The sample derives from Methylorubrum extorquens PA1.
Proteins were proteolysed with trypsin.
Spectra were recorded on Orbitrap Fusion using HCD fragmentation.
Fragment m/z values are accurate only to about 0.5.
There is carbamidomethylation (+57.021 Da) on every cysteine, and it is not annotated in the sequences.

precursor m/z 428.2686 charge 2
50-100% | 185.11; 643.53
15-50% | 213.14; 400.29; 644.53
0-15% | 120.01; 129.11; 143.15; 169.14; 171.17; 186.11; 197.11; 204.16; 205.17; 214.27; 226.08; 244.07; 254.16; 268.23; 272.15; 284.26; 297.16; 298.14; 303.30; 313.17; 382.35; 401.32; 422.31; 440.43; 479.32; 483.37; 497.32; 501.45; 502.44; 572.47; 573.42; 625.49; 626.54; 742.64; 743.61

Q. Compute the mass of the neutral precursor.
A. The neutral mass is 854.523 Da, from (m/z − 1.00728) × 2.

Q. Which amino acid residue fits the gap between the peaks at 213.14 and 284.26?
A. A difference of 71.12 is observed; it matches alanine (A), residue mass 71.04.

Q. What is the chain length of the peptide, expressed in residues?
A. Peptide length = 9 residues.

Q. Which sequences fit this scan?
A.
* IVAATPVGK | confident, 99%

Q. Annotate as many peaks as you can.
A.
mz,ion
204.16,y2
303.30,y3
400.29,y4
501.45,y5
572.47,y6
643.53,y7
742.64,y8
213.14,b2
284.26,b3
129.11,y1-H2O
382.35,y4-H2O
483.37,y5-H2O
625.49,y7-H2O
185.11,a2
401.32,y4 M+1
502.44,y5 M+1
573.42,y6 M+1
644.53,y7 M+1
743.61,y8 M+1

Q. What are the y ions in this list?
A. y2, y3, y4, y5, y6, y7 and y8.

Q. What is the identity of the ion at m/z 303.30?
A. The m/z 303.30 peak is y3, meaning the last 3 residues (VGK), charge 1+.

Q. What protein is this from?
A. Probable periplasmic serine endoprotease DegP-like (KEC54_14970, A0AAX3W8X0), residues 362 to 370 (other genes whose proteins hold it: 2).